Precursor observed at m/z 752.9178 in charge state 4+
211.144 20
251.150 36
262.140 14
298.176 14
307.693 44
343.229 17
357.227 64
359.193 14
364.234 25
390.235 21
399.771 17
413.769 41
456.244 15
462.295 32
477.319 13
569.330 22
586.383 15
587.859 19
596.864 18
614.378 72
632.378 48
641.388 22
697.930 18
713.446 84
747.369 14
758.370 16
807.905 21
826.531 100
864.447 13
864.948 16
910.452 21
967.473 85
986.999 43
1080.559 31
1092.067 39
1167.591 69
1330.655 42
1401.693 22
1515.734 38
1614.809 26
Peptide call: LHILHVLPISSAIVNAYSLGYDEIKDK [secure]
Modified residues: none
Formula: C139H222N34O40
Theoretical neutral mass: 3007.6383 Da
Share of listed intensity explained: 91%
Cleavages seen: 19 of 26
Protein: Universal stress protein (GPY51_08175, A0A6L9JL18)
Residues: 35-61
Protein's organism: Photorhabdus laumondii
Precursor neutral mass: 3007.642 Da
Fragment matches: b7+ (826.531), y8+ (967.473), b6+ (713.446), b5+ (614.378), y10+ (1167.591), b6++ (357.227), b5++ (307.693), y18++ (986.999), y11+ (1330.655), b7++ (413.769), y20++ (1092.067), y13+ (1515.734), b2+ (251.150), b8++ (462.295), y9+ (1080.559), y14+ (1614.809), b3+ (364.234), b12++ (641.388), int PISSAI (569.330), y12+ (1401.693), y14++ (807.905), y7+ (910.452), y3+ (390.235), int LP (211.144), b13++ (697.930), b11-H2O++ (596.864), y13++ (758.370), y15++ iso1 (864.948), int PISSA (456.244), a5+ (586.383), int PIS (298.176), int ISSA (359.193), y2+ (262.140), b4+ (477.319), y15++ (864.447)

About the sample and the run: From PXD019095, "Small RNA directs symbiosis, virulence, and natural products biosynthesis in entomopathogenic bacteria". Species sampled: Photorhabdus laumondii. The protease used was trypsin. The instrument used was Q Exactive.